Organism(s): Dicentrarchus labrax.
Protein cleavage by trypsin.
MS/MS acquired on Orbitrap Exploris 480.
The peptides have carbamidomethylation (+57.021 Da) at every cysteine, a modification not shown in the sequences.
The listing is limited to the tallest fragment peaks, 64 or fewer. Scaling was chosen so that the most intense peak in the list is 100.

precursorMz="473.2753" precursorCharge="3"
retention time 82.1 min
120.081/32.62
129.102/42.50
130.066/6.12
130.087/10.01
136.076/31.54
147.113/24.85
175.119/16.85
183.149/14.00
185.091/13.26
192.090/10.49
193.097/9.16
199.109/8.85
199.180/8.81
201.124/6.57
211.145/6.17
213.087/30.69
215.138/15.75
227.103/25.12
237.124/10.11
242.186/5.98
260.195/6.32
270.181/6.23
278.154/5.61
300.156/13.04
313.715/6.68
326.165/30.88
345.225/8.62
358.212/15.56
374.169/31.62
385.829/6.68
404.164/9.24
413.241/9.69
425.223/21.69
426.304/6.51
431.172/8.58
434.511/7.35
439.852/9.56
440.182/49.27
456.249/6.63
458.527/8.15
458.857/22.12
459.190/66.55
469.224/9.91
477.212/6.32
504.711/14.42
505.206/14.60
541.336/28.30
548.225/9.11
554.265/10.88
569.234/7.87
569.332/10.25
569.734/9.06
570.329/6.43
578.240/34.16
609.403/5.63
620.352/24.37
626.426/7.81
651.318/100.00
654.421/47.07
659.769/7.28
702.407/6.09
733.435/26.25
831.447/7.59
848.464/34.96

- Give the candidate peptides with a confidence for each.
  1. LKALDILPEFMK: very high

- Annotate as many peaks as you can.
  {"120.081": "immonium F", "129.102": "y1-H2O", "130.087": "y1-NH3", "147.113": "y1", "242.186": "b2", "278.154": "y2", "300.156": "internal ALD", "326.165": "y5 2+", "374.169": "internal PEF", "413.241": "internal ALDI", "425.223": "y3", "426.304": "b4", "541.336": "b5", "554.265": "y4", "626.426": "a6", "651.318": "y5", "654.421": "b6"}

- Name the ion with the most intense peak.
  Assignment for m/z 651.318: y5, i.e. the last 5 residues (PEFMK), charge 1+.